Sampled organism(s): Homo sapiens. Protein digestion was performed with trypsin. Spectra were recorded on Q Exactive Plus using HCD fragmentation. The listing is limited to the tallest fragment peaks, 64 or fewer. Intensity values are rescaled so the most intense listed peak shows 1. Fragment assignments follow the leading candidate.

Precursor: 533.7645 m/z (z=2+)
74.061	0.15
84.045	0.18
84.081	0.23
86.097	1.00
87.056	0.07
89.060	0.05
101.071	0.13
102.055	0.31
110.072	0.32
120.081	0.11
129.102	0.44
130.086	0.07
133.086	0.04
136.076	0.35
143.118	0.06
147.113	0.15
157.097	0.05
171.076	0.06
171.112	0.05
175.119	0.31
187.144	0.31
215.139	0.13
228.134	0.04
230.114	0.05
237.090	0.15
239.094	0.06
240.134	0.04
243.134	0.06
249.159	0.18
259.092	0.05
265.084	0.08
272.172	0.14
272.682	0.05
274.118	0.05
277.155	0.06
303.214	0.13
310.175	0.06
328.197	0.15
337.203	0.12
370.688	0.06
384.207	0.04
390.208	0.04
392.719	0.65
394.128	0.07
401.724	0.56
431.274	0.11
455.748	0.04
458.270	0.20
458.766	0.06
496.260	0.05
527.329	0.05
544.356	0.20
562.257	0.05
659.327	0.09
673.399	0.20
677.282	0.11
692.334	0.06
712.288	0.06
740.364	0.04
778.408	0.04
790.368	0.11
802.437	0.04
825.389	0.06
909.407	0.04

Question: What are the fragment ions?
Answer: 84.05: immonium E-H2O | 84.08: immonium K-NH3 | 86.10: immonium L/I | 101.07: immonium Q | 102.06: immonium E | 175.12: y(1) | 215.14: internal LE-CO | 237.09: a(2) | 243.13: internal LE | 259.09: internal EE | 265.08: b(2) | 272.68: y(4)^2+ | 303.21: y(2) | 328.20: y(5)-H2O^2+ | 337.20: y(5)^2+ | 392.72: y(6)-H2O^2+ | 394.13: b(3) | 401.72: y(6)^2+ | 431.27: y(3) | 458.27: y(7)^2+ | 527.33: y(4)-NH3 | 544.36: y(4) | 673.40: y(5) | 802.44: y(6)

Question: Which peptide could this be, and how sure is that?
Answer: C[Trioxidation]LEELQKR
Estimated confidence: 0.90